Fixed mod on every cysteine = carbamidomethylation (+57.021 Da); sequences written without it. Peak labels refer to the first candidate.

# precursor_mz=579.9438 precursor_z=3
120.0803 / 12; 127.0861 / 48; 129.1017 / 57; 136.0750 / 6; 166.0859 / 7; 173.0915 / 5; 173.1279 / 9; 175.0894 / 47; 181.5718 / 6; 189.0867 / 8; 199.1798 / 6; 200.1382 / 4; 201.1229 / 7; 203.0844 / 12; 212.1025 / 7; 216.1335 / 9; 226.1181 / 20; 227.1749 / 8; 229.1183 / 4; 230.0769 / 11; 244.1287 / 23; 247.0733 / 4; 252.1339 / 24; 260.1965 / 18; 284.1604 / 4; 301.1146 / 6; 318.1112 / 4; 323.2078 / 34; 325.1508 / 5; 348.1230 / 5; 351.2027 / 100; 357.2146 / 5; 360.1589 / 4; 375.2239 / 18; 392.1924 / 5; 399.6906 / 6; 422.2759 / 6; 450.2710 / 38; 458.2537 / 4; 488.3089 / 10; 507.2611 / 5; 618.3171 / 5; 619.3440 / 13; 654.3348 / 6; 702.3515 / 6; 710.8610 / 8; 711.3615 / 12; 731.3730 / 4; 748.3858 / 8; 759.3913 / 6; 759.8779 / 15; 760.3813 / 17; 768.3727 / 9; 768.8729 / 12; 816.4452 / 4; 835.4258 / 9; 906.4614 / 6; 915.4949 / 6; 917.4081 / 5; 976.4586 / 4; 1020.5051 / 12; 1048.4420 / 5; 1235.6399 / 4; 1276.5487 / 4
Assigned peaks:
175.0894: a2
203.0844: b2
260.1965: y2
301.1146: int(DNA)
318.1112: b3
348.1230: int(SEM)
357.2146: y3-H2O
360.1589: int(MID)
375.2239: y3
488.3089: y4
618.3171: y11++
619.3440: y5
702.3515: y13-NH3++
710.8610: y13++
711.3615: y13++ isotope
731.3730: y6-NH3
748.3858: y6
768.3727: y14++
768.8729: y14++ isotope
835.4258: y7
906.4614: y8
1020.5051: y9
1235.6399: y11
Rank 1: AMDNASKNASEMIDKL (confidence 0.99)
Formula: C70H120N20O27S2
Monoisotopic mass: 1736.8073 Da
Precursor mass error: +1.3 ppm
Explained intensity: 30%
Bond coverage: 11 of 15
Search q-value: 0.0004
Neutral mass: 1736.810 Da
Cleavage: one end was not made by the enzyme
Residues whose order the peaks leave open: A1-M2, N4-A5, S6-K7, K15-L16

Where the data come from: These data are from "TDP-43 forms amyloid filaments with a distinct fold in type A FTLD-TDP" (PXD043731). Sample organism: Homo sapiens. Enzyme used for proteolysis: chymotrypsin. Fragment spectra were generated by HCD and measured on Orbitrap Eclipse.